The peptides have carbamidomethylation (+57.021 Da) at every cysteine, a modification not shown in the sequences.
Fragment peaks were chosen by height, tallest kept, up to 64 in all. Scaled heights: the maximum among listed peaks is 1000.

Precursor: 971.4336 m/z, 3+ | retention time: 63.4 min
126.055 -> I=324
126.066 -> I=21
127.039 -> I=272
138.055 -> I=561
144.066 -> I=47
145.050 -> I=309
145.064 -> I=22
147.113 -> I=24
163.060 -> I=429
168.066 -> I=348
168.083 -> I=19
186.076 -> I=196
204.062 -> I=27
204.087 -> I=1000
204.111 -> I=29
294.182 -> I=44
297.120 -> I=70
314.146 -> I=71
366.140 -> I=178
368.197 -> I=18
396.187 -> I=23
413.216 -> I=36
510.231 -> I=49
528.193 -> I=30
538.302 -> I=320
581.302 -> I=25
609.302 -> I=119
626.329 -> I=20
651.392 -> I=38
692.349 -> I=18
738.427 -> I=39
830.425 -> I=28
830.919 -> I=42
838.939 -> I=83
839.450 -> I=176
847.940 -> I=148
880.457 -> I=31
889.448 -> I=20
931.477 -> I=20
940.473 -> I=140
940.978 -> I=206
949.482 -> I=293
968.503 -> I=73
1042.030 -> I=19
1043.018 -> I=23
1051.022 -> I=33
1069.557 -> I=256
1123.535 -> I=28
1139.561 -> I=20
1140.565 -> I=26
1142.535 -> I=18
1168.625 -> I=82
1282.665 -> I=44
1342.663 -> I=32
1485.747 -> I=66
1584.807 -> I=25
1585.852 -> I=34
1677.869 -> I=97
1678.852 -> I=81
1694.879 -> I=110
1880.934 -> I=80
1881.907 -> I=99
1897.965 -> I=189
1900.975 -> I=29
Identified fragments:
ox HexNAc fragment: 138.055
ox HexNAc fragment: 144.066
y1: 147.113
ox HexNAc-2H2O: 168.066
ox HexNAc-H2O: 186.076
ox HexNAc: 204.087
y2: 294.182
b3-NH3: 297.120
b3: 314.146
ox HexHexNAc: 366.140
b4-NH3: 396.187
b4: 413.216
b5-NH3: 510.231
ox Hex2HexNAc: 528.193
y4: 538.302
b6-NH3: 609.302
b6: 626.329
y5: 651.392
y6: 738.427
y7: 839.450
Y0++: 847.940
Y1++: 949.482
y8: 968.503
Y2++: 1051.022
y9: 1069.557
b11-H2O: 1139.561
b11-NH3: 1140.565
y10: 1168.625
y11: 1282.665
Y0: 1694.879
Y1: 1897.965
Peptide call: QGQVN(HexNAc2Hex5)VTETSLPFFK with an M+1 precursor - good, 90%
Modifications: an N-glycan of composition HexNAc2Hex5 on N5
Share of listed intensity explained: 63%
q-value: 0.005
Observed mass: 2911.279 Da (M+1 peak)
Order not shown by the fragments: Q1-Q3, P12-F13

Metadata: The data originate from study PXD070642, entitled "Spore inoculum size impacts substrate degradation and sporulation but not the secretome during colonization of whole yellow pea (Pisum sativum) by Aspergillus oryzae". The study covers Lathyrus oleraceus and Aspergillus oryzae RIB40. The sample: material: aqueous extract of colonized pea; time: 7 days; medium: whole yellow pea (solid-state fermentation). The proteins underwent trypsin digestion. Data acquired on Orbitrap Exploris 480.